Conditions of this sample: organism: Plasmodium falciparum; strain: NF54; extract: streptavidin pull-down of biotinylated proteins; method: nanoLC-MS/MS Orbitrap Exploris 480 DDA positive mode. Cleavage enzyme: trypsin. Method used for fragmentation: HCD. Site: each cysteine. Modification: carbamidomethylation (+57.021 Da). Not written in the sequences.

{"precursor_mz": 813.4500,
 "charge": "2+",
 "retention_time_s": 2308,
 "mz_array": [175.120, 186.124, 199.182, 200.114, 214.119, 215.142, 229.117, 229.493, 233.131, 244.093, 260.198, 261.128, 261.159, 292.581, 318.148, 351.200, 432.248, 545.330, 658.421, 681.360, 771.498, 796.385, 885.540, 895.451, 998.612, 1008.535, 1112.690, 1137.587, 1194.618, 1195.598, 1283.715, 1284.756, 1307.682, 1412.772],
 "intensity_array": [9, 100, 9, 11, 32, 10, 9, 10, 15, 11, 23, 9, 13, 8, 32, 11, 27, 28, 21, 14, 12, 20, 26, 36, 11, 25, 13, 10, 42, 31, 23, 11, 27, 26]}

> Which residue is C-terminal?
Lysine, K.

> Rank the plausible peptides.
1) NVEGNNLNLLLGDLK: very strong

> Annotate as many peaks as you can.
260.20 y2, 432.25 y4, 545.33 y5, 658.42 y6, 771.50 y7, 885.54 y8, 998.61 y9, 1283.72 y12, 1412.77 y13, 214.12 b2, 186.12 a2, 229.12 internal VE

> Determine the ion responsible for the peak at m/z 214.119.
The signal at m/z 214.119 corresponds to b2, namely the first 2 residues (NV), charge 1+.

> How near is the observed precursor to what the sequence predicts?
The m/z should be 813.4465 in theory, so the error is +4.3 ppm.

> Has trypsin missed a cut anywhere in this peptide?
It has none.

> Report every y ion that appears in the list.
y2, y4, y5, y6, y7, y8, y9, y12 and y13.